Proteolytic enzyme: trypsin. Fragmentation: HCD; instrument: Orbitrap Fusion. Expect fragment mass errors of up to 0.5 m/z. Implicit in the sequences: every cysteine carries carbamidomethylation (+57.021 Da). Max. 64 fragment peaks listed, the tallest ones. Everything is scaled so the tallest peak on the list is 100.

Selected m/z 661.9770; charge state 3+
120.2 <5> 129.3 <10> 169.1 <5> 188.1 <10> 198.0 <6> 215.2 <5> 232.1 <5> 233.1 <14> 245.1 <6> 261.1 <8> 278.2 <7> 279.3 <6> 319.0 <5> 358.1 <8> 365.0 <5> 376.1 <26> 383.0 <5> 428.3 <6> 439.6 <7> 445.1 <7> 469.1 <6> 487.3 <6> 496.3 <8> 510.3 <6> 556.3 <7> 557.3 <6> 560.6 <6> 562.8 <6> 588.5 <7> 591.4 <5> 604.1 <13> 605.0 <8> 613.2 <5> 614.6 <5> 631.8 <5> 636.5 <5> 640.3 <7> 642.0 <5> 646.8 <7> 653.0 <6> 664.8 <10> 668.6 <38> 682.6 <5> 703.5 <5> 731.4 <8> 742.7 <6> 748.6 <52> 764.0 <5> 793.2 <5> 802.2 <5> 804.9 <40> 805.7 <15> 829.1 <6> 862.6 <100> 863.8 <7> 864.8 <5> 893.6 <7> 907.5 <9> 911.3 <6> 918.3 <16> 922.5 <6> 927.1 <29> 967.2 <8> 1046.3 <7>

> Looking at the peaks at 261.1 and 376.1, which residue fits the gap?
That is a gap of 115.0, so it matches aspartate (D) (residue mass 115.0).

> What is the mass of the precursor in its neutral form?
The expression (m/z − 1.00728) × 3 evaluates to 1982.909 Da.

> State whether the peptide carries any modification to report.
No, none.

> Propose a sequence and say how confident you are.
MEDLCQYANRPGAFVGR
Confidence: 99%

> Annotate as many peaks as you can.
232.1 y2
703.5 y7
487.3 y9^2+
604.1 y11^2+
668.6 y12^2+
748.6 y13^2+
804.9 y14^2+
862.6 y15^2+
927.1 y16^2+
261.1 b2
376.1 b3
215.2 y2-NH3
358.1 b3-H2O
233.1 a2
918.3 y16-H2O^2+ or y16-NH3^2+
120.2 F immonium

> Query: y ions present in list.
y2, y7, y9, y11, y12, y13, y14, y15 and y16.